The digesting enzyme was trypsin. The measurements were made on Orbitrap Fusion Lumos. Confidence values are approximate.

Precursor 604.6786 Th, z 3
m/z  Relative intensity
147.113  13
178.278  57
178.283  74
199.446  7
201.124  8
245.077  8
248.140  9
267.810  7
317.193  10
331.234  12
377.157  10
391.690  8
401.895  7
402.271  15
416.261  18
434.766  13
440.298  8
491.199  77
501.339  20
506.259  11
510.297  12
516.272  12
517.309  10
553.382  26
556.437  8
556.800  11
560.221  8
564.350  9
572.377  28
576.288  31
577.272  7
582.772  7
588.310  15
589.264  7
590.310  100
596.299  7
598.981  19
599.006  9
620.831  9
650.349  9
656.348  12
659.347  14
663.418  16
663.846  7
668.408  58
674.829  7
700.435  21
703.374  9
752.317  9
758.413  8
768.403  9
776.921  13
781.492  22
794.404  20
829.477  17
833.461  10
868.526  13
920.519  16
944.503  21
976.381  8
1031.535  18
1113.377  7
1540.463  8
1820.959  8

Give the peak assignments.
y1 +K = 147.11, y3 +AL = 331.23, y4 +A = 402.27, y5 +V = 501.34, y6 +A = 572.38, y7 +Q = 700.44, y8 +E = 829.48, y9 +D = 944.50, y10 +S = 1031.54, y10^2 = 516.27, b4 = 440.30, b5 +I = 553.38, b6 +D = 668.41, b7 +I = 781.49, b8 +S = 868.53, b8^2 = 434.77, b10^2 +DE = 556.80, b11^2 +Q = 620.83, b12^2 +A = 656.35, b15^2 +VAA = 776.92, b16^2 +L = 833.46, b15-NH3^2 = 768.40, prec-NH3^3 = 599.01

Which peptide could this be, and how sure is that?
RIIGIDISDEQAVAALK 99%